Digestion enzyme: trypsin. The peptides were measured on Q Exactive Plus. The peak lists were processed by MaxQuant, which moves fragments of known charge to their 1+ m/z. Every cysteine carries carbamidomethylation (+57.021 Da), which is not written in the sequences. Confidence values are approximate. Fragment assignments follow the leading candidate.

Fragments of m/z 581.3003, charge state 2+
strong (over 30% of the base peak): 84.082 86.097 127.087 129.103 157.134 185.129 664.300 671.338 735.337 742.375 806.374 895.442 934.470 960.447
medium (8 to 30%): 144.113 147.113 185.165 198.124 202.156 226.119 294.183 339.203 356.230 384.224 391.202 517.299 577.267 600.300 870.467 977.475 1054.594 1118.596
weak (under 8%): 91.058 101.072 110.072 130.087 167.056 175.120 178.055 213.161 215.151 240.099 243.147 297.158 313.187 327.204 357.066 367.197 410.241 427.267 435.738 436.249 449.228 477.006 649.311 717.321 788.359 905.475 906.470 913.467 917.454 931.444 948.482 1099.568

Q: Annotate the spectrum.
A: 147.11 [y1]; 391.20 [y3]; 577.27 [y5]; 664.30 [y6]; 735.34 [y7]; 806.37 [y8]; 977.48 [y9]; 185.13 [b2]; 356.23 [b3]; 427.27 [b4]; 129.10 [y1-H2O]; 130.09 [y1-NH3]; 327.20 [y3-CH4SO]; 384.22 [y4-CH4SO]; 600.30 [y6-CH4SO]; 671.34 [y7-CH4SO]; 717.32 [y7-H2O]; 742.38 [y8-CH4SO]; 788.36 [y8-H2O]; 960.45 [y9-NH3]; 339.20 [b3-NH3]; 410.24 [b4-NH3]; 157.13 [a2]; 215.15 [internal K[Carbamyl]A-CO]; 243.15 [internal K[Carbamyl]A]; 84.08 [imm(K-NH3)]; 86.10 [imm(L/I)]

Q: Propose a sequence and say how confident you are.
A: AIK[Carbamyl]AASEGPM[Oxidation]K (0.90)

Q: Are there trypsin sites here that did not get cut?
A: No missed cleavages.

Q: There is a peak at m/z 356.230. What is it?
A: At m/z 356.230: b3, corresponding to the first 3 residues (AIK), charge 1+.

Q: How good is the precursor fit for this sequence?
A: m/z (calc) = 581.3003; error = +0.1 ppm.